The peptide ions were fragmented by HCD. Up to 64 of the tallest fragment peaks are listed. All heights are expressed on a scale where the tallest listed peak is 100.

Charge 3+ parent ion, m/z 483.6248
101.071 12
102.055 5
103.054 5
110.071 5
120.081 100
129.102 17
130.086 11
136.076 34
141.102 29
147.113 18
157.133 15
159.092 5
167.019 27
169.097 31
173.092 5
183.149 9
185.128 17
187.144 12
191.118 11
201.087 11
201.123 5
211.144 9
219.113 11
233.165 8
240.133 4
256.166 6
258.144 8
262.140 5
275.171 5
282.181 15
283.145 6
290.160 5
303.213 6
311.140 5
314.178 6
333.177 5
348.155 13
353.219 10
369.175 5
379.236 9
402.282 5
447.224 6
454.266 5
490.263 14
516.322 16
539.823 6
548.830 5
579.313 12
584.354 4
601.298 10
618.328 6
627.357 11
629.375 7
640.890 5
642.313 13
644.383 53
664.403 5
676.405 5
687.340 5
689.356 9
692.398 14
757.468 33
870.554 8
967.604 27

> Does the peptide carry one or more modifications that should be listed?
Negative.

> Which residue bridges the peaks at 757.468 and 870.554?
Peak-to-peak difference 113.086; matches leucine or isoleucine (L/I), residue mass 113.084.

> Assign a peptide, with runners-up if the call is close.
PALAEPLIQNVRK (99%)

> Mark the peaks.
101.071 -> Q immonium | 102.055 -> E immonium | 129.102 -> y1-H2O | 130.086 -> y1-NH3 | 141.102 -> a2 | 147.113 -> y1 | 157.133 -> internal AL-CO | 169.097 -> b2 | 173.092 -> internal AE-CO | 183.149 -> internal PL-CO | 185.128 -> internal AL | 201.087 -> internal AE | 211.144 -> internal PL | 256.166 -> internal ALA | 282.181 -> b3 | 303.213 -> y2 | 353.219 -> b4 | 379.236 -> y6 2+ | 402.282 -> y3 | 516.322 -> y4 | 539.823 -> y9-H2O 2+ | 548.830 -> y9 2+ | 579.313 -> b6 | 627.357 -> y5-NH3 | 640.890 -> y11 2+ | 644.383 -> y5 | 664.403 -> a7 | 676.405 -> y12 2+ | 692.398 -> b7 | 757.468 -> y6 | 870.554 -> y7 | 967.604 -> y8

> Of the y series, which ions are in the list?
y1, y2, y3, y4, y5, y6, y7, y8, y9, y11 and y12.

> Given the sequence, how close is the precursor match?
The calculated m/z equals 483.6243; accordingly, the error equals +1.0 ppm.

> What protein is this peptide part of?
Carbamoyl-phosphate synthase [ammonia], mitochondrial (CPS1, P31327), residues 268 to 280.